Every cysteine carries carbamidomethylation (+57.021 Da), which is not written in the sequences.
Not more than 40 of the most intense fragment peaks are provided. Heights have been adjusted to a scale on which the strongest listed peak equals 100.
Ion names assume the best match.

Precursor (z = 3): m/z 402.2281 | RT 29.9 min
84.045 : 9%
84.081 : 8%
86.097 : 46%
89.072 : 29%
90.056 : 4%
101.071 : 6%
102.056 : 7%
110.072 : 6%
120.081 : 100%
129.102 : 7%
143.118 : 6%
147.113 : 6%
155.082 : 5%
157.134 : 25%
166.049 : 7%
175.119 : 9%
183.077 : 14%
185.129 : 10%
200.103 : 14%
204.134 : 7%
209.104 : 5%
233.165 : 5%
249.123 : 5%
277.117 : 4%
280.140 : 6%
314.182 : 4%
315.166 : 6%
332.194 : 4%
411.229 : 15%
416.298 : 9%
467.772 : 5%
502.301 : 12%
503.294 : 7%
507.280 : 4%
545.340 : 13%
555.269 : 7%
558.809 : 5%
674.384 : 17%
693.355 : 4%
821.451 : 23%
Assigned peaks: 84.045: E-H2O immonium; 84.081: K-NH3 immonium; 86.097: L/I immonium; 101.071: Q immonium; 102.056: E immonium; 120.081: F immonium; 129.102: y1-H2O; 147.113: y1; 157.134: int AL-CO; 183.077: b2-NH3; 185.129: int AL; 200.103: b2; 249.123: int FE-CO; 277.117: int FE; 411.229: y6²⁺; 416.298: y3; 467.772: y7²⁺; 503.294: y8²⁺; 545.340: y4; 558.809: y9-NH3²⁺; 674.384: y5; 821.451: y6
Top hit: AQALFEELRK (prob. 99%)
PTMs: none; Molecular formula: C54H89N15O16; Error: +1.1 ppm; Bond coverage: 7 of 9; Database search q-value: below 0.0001; From protein: Lipoprotein (MXAN_4966, Q1D2K1); Residues: 161-170; Species: Myxococcus xanthus; Stretches of unproven order: A1-Q2, L8-R9
Probable co-eluting peptide: AHAAFGFGLQGK [z=3] - 204.134: y2; 209.104: b2; 280.140: b3; 332.194: y3; 502.301: y5; 555.269: b6

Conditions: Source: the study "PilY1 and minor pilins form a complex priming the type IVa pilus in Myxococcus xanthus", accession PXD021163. Organism of origin: Myxococcus xanthus DK 1622. The proteins were cleaved with trypsin. For these measurements the instrument was Q Exactive.